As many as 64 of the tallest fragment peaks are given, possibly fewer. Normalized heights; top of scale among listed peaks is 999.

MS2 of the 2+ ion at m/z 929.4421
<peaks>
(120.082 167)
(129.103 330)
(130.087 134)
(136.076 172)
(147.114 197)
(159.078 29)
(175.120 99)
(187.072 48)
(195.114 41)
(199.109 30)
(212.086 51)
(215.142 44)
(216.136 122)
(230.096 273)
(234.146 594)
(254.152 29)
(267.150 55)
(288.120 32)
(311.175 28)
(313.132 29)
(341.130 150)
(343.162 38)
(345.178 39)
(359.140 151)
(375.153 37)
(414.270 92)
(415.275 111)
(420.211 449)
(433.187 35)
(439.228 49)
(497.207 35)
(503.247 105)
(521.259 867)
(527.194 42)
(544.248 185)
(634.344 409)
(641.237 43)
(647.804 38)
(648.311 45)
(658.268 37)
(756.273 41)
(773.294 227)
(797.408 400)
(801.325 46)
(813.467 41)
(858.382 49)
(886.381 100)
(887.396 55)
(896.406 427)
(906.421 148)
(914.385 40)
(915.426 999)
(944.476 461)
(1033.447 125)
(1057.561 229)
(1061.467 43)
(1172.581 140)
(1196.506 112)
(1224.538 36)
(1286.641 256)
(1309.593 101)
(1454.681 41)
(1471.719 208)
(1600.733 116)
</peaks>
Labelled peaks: 147.114 y1 | 234.146 y2 | 420.211 y4 | 521.259 y5 | 634.344 y6 | 797.408 y7 | 944.476 y8 | 1057.561 y9 | 1172.581 y10 | 1286.641 y11 | 1471.719 y13 | 801.325 b7 | 1061.467 b9 | 1224.538 b10 | 129.103 y1-H2O | 130.087 y1-NH3 | 216.136 y2-H2O | 345.178 y3-H2O | 503.247 y5-H2O | 1454.681 y13-NH3 | 896.406 b8-H2O | 159.078 int(TG) | 187.072 int(GE) | 215.142 int(IT) | 288.120 int(TGE) | 343.162 int(NDI) | 375.153 int(TGES) | 120.082 imm F | 136.076 imm Y
Hits: {"M(ox)KE(-h2o)GQNDIFYITGESK": 0.75, "something unlisted": 0.25}
Neutral mass: 1856.870 Da

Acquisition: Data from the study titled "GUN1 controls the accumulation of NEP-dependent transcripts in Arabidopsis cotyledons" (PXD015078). The material is from Arabidopsis thaliana. Conditions of this sample: strain: Col-0; genotype: wild type; material: seedlings (cotyledons); treatment: lincomycin; time: 6 days after sowing; extract: soluble protein fraction. Proteins were cut into peptides with trypsin. Instrument: Q Exactive.